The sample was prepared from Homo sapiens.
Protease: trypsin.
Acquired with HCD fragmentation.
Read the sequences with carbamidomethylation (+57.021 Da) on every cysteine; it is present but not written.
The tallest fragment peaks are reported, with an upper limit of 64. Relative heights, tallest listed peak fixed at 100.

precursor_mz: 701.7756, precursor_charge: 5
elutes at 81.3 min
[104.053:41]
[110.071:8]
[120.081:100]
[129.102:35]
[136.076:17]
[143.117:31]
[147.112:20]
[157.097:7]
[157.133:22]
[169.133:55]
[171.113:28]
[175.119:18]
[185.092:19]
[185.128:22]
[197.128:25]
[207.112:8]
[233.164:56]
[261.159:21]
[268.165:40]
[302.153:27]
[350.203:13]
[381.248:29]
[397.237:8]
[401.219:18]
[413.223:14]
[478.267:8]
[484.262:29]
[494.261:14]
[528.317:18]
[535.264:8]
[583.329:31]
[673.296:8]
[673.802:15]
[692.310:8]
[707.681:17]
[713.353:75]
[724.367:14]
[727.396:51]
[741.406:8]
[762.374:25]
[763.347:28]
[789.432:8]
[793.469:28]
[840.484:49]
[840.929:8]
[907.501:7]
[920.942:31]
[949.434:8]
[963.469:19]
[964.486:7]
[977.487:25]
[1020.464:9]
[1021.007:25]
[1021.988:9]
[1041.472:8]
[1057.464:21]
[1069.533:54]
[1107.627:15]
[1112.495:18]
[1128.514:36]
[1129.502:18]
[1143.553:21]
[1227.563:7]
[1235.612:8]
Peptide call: IAKEDAVLPVALFPSLCEFVFHNNPLVAHTR (99%)
Mass error: +0.8 ppm; Matched intensity: 66%; Bond coverage: 16 of 30; Protein: X-ray radiation resistance-associated protein 1 (XRRA1, Q6P2D8); Position in protein: 383-413; Measured neutral mass: 3503.842 Da; Residues whose order the peaks leave open: I1-A2, K3-V7, P9-A11, E18-N23, P25-L26, H29-T30
Marked peaks: 110.071 [imm. H]; 120.081 [imm. F]; 143.117 [internal AV-CO]; 157.097 [internal PS-CO]; 157.133 [a2]; 169.133 [internal PV-CO]; 171.113 [internal AV]; 175.119 [y1]; 185.092 [internal PS]; 185.128 [b2]; 197.128 [internal PV]; 233.164 [internal LF-CO]; 261.159 [internal LF]; 268.165 [internal PVA]; 381.248 [internal AVLP]; 397.237 [y7^2]; 413.223 [y3]; 484.262 [y4]; 528.317 [internal PVALF]; 583.329 [y5]; 713.353 [y18^3]; 727.396 [b7]; 762.374 [y19^3]; 793.469 [y7]; 840.484 [b8]; 840.929 [y14^2]; 907.501 [y8]; 920.942 [y15^2]; 977.487 [y16^2]; 1021.007 [y17^2]; 1069.533 [y18^2]; 1107.627 [b11]